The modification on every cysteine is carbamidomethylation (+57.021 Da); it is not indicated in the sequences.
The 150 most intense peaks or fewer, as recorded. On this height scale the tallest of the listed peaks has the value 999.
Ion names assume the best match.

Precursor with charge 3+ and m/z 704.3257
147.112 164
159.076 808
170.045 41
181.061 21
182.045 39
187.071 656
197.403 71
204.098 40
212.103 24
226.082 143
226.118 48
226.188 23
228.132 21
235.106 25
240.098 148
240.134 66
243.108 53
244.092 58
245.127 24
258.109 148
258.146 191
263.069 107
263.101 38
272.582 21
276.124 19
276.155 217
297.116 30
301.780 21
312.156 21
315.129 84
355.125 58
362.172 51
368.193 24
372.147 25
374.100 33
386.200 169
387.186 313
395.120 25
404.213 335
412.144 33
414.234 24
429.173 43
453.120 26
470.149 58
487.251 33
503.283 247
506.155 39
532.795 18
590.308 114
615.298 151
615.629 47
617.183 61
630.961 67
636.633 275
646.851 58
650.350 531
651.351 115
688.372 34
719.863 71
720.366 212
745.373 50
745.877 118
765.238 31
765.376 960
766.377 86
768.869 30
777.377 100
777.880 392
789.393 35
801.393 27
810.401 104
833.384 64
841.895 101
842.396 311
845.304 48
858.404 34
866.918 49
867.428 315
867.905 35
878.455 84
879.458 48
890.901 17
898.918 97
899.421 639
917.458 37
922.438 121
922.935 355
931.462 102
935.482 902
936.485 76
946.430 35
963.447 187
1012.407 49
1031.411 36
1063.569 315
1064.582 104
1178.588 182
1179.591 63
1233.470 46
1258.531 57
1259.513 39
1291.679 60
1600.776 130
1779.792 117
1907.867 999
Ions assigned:
* 147.112 = y1+
* 159.076 = a2+
* 187.071 = b2+
* 226.082 = internal NE-H2O
* 228.132 = internal VQ
* 235.106 = internal DF-CO
* 240.098 = internal EQ-H2O
* 243.108 = internal QN
* 244.092 = internal NE
* 258.109 = internal EQ
* 258.146 = y2-H2O+
* 263.069 = internal DM[+15.9949]
* 263.101 = internal DF
* 276.155 = y2+
* 297.116 = b3-H2O+
* 315.129 = b3+
* 362.172 = internal DFV
* 372.147 = internal EQN
* 386.200 = y3-H2O+
* 387.186 = y3-NH3+
* 404.213 = y3+
* 412.144 = b4-NH3+
* 414.234 = internal LDKG
* 429.173 = b4+
* 503.283 = y4+
* 506.155 = internal NEDM[+15.9949]
* 650.350 = y5+
* 651.351 = y5+ M+1
* 719.863 = y12++
* 745.373 = y13-CH4SO++
* 765.376 = y6+
* 766.377 = y6+ M+1
* 768.869 = y13-NH3++
* 777.377 = y13++
* 833.384 = y14-NH3++
* 841.895 = y14++
* 866.918 = y15-CH4SO++
* 878.455 = y7+
* 879.458 = y7+ M+1
* 898.918 = y15++
* 917.458 = y8-H2O+
* 935.482 = y8+
* 936.485 = y8+ M+1
* 1063.569 = y9+
* 1178.588 = y10+
* 1179.591 = y10+ M+1
* 1291.679 = y11+
* 1779.792 = y15-NH3+
* 1907.867 = y16-NH3+
Candidates, best first:
1) GEQNEDM[+15.9949]LDKGIDFVQEK (99%)
Mods: oxidation on M7 | Monoisotopic mass: 2109.9525 Da | Precursor error: +1.3 ppm | Share of listed intensity explained: 64% | Backbone bonds with an ion: 16 of 17 | Protein's organism: Sordaria macrospora | Neutral mass: 2109.955 Da | Residues the ladder does not order: G1-E2

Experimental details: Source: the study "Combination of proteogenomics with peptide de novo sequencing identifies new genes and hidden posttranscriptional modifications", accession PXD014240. Organism: Sordaria macrospora. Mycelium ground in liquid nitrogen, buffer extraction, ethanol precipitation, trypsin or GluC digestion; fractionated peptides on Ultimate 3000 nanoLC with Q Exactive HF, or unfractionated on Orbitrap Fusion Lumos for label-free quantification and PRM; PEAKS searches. The sample: strain: R19027 (wild type); genotype: wild type; genome: PRJNA391581; material: mycelium; time: 7 days; medium: BMM liquid medium; method: trypsin digestion, pH 8. The digesting enzyme was trypsin.